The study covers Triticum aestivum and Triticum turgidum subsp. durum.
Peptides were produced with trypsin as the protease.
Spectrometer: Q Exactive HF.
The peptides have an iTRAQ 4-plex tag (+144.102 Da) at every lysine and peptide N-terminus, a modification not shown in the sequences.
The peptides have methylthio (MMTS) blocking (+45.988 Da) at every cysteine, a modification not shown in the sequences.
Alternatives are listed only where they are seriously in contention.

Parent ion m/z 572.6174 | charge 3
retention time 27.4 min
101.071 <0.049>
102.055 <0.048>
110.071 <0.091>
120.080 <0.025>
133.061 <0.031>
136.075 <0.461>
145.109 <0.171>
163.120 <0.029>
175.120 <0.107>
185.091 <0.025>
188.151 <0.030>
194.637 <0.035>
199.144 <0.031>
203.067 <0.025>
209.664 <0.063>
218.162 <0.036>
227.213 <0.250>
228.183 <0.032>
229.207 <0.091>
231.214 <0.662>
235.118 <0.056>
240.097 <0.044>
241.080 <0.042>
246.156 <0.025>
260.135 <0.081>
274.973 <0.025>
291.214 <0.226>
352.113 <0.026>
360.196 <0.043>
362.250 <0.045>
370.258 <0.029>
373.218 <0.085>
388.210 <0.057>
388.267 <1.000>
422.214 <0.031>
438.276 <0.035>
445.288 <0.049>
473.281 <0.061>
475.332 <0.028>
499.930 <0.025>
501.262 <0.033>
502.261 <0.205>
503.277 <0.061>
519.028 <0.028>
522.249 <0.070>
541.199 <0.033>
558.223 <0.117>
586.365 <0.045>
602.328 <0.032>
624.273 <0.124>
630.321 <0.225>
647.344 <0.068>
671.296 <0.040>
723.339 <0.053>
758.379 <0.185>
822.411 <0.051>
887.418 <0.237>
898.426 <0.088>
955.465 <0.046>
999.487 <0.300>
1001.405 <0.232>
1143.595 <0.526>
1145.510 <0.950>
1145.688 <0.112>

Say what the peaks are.
y1 +K at 291.214 | y2 +P at 388.267 | y2++ at 194.637 | b1 +D at 260.135 | b2 +L at 373.218 | b3 +E at 502.261 | b4 +Q at 630.321 | b5 +Q at 758.379 | b6 +E at 887.418 | y2-H2O at 370.258 | a4 at 602.328 | Imm-Q at 101.071 | Imm-E at 102.055 | Imm-Y at 136.075 | whole tag at 145.109

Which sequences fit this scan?
1. DLEQQEYYDPK (confidence 0.99)

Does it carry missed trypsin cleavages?
Missed cleavages: none.

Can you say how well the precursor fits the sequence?
The m/z should be 572.6171 in theory, so the error is +0.6 ppm.